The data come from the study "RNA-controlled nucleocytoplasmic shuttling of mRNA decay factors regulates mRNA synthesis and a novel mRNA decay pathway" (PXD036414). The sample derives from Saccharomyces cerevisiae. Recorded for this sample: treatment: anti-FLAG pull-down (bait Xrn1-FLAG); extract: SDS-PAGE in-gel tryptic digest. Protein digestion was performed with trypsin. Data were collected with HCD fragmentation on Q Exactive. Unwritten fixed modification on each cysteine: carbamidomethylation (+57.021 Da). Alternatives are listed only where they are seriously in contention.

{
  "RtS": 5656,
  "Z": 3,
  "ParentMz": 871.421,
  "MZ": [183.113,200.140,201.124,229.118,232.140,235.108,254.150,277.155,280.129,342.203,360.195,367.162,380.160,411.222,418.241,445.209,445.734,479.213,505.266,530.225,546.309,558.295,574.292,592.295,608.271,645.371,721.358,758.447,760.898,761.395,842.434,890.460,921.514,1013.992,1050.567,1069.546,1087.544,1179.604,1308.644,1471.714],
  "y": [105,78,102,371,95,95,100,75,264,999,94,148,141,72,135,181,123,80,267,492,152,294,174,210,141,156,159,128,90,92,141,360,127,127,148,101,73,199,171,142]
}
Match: EEGCGPLSVYPLYGSLPPHQQQR - low, 60%
Measured neutral mass: 2611.241 Da
Peak annotations: y(7)++ (445.734) | y(13)++ (760.898) | y(13)++ 13C (761.395) | y(14)++ (842.434) | y(7) (890.460)